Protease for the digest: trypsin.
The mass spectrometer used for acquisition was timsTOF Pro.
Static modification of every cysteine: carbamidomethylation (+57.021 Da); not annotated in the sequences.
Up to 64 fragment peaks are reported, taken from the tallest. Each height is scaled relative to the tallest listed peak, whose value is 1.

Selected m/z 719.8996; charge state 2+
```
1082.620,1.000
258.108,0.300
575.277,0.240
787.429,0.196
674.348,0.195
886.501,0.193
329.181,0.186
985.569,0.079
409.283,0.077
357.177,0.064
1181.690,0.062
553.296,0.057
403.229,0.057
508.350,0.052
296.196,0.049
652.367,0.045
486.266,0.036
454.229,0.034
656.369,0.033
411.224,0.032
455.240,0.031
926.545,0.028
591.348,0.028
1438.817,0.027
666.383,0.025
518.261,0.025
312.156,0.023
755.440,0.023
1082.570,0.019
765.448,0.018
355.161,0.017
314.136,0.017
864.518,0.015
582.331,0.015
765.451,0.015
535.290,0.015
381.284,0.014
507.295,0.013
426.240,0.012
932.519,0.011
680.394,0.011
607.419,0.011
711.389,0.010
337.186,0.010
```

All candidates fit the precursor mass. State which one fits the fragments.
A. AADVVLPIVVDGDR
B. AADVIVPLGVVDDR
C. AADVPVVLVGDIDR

C, which is AADVPVVLVGDIDR. The counts of b and y ions that match are 6 for A, 6 for B and 17 for C.

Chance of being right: 0.99
Ion assignments: 258.108 b3 | 296.196 int(VPV) | 312.156 int(DVP) | 329.181 a4 | 357.177 b4 | 403.229 y3 | 409.283 int(PVVL) | 411.224 int(DVPV) | 454.229 b5 | 508.350 int(PVVLV) | 518.261 y4 | 535.290 b6-18 | 553.296 b6 | 575.277 y5 | 591.348 y11^2 | 652.367 b7 | 674.348 y6 | 711.389 p-17^2 | 765.451 b8 | 787.429 y7 | 864.518 b9 | 886.501 y8 | 985.569 y9 | 1082.620 y10 | 1181.690 y11